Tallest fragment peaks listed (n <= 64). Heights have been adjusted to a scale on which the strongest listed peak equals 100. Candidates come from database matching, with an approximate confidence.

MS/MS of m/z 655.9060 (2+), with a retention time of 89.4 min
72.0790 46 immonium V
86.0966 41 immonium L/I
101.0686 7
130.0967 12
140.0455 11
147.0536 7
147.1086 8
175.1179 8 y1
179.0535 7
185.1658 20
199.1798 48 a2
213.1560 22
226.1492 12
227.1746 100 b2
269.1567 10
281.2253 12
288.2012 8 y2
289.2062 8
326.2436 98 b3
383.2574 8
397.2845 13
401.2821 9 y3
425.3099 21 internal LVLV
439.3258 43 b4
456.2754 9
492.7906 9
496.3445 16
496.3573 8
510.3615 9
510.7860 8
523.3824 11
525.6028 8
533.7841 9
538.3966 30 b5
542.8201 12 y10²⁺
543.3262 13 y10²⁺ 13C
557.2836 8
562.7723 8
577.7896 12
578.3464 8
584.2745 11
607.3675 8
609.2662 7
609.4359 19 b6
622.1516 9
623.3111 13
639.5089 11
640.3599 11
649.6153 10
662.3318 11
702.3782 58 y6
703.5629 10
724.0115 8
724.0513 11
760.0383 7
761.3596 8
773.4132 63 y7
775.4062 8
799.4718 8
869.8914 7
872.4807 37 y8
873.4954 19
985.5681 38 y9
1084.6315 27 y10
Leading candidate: ILVLVAGEDILR
Certainty: 0.99
Modified residues: none; Mass error: +0.4 ppm; Matched intensity: 61%; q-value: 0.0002; Precursor neutral mass: 1309.797 Da

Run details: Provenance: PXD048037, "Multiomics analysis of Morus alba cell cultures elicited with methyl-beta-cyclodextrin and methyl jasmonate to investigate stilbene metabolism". Species sampled: Morus alba. Lyophilized cells washed, phenol protein extraction, methanol/ammonium acetate precipitation, trypsin digestion, C18 cleanup; Agilent 1290 UHPLC with AdvanceBio Peptide mapping column, 3-40% ACN gradient, 6550 iFunnel Q-TOF, Auto MS/MS top 20, label-free. Conditions of this sample: material: suspension culture cells; extract: total protein, phenol extraction, tryptic digest. Enzyme: trypsin. Peptides were fragmented with CID and the spectra were recorded on 6550 iFunnel Q-TOF LC/MS.